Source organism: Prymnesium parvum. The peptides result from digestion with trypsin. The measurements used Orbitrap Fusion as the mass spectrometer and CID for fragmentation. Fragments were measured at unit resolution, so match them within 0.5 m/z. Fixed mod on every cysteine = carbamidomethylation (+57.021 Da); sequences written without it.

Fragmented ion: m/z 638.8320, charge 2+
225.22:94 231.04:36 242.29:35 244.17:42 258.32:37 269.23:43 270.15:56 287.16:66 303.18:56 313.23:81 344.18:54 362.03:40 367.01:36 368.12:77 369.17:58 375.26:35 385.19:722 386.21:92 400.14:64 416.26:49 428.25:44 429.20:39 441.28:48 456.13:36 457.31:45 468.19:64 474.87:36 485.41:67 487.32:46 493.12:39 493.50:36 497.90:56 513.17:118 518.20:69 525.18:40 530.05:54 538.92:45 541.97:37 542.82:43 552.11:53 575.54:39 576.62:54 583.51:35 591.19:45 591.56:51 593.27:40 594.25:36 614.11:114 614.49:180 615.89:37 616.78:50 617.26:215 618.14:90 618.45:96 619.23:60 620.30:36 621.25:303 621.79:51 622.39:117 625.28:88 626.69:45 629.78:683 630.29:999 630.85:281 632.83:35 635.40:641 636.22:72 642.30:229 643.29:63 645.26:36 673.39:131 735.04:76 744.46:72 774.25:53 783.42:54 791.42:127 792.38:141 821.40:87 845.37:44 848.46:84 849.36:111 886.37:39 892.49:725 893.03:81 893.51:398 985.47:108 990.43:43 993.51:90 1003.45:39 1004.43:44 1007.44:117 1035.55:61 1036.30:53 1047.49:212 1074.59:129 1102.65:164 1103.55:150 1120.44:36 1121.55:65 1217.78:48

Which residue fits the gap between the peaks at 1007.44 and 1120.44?
The step is 113.00; leucine or isoleucine (L/I) has residue mass 113.08 and matches it.

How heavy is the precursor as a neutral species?
M = (m/z − 1.00728) × 2 = 1275.649 Da.

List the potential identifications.
RLDAGEPYTVR (confidence 0.99)

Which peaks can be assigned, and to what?
242.29 [a2]; 270.15 [b2]; 368.12 [b3-NH3]; 375.26 [y3]; 385.19 [b3]; 386.21 [b3 M+1]; 428.25 [a4]; 456.13 [b4]; 513.17 [b5]; 617.26 [y5-H2O]; 618.14 [y5-H2O M+1]; 625.28 [b6-NH3]; 630.29 [precursor-H2O++]; 635.40 [y5]; 636.22 [y5 M+1]; 642.30 [b6]; 643.29 [b6 M+1]; 821.40 [y7]; 892.49 [y8]; 985.47 [b9-H2O]; 990.43 [y9-NH3]; 1003.45 [b9]; 1007.44 [y9]; 1102.65 [b10]; 1120.44 [y10]

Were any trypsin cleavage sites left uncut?
1; cleavage was missed after R1.

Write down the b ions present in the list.
b2, b3, b4, b5, b6, b9 and b10.

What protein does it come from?
glutamate--tRNA ligase (AB1Y20_009695, A0AB34K5V5), residues 195 to 205.